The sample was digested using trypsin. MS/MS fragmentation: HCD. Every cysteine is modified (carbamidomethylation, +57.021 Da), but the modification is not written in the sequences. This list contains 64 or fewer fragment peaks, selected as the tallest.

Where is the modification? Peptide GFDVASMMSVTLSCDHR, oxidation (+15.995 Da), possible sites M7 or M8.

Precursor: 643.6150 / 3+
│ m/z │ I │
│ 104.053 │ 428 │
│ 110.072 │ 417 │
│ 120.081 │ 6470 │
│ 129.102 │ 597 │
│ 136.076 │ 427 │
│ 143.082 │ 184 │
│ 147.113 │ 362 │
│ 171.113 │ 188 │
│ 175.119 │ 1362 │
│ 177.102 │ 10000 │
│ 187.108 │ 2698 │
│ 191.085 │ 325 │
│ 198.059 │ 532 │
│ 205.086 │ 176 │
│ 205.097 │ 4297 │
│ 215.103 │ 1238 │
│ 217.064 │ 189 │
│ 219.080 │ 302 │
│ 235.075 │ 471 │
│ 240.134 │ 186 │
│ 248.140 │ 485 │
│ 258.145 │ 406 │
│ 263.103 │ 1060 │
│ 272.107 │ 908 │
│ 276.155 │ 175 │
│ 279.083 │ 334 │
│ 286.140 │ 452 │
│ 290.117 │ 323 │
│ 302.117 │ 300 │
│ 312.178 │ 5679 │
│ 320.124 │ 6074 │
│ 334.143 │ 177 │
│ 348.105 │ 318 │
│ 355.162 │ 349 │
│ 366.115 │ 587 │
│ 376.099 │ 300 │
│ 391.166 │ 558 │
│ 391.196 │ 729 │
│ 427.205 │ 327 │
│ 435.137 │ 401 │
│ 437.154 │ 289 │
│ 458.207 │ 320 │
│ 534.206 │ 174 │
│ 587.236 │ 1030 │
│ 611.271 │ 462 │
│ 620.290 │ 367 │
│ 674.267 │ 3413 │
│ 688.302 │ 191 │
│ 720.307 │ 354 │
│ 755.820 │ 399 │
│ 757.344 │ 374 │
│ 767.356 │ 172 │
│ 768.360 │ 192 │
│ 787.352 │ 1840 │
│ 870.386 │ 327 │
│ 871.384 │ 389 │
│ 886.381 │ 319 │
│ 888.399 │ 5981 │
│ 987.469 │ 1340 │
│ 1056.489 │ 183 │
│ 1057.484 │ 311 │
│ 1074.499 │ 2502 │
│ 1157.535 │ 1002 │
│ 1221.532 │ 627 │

Compatible with y10(2+) at 611.271 and y10 at 1221.532: M8. Not compatible: M7. M8 carries the modification: GFDVASMM(+15.99)SVTLSCDHR.

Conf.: 98%
Fragment assignments:
  177.102 a2
  120.081 imm(F)
  320.124 b3
  888.399 y7
  312.178 y2
  205.097 b2
  674.267 y5
  187.108 int(SV)
  1074.499 y9
  787.352 y6
  175.119 y1
  987.469 y8
  215.103 int(DV)
  263.103 int(FD)
  587.236 y4
  1157.535 y10-CH4SO
  272.107 int(ASM-H2O)
  1221.532 y10
  366.115 int(SMM(+15.99))
  235.075 int(M(+15.99)S)
  611.271 y10(2+)
  286.140 int(DVA)
  104.053 imm(M)
  110.072 imm(H)
  258.145 int(VAS)
  755.820 y13(2+)
  720.307 y12(2+)
  279.083 int(MM(+15.99))
  427.205 y3
  870.386 y7-H2O
  191.085 int(SM-CO)
  290.117 int(ASM)
  348.105 int(SMM(+15.99)-H2O)
  219.080 int(SM)
  302.117 b3-H2O
  437.154 int(ASMM(+15.99))
  217.064 int(M(+15.99)S-H2O)
  171.113 int(VA)
  240.134 int(VAS-H2O)
  1056.489 y9-H2O
  334.143 int(M(+15.99)SV)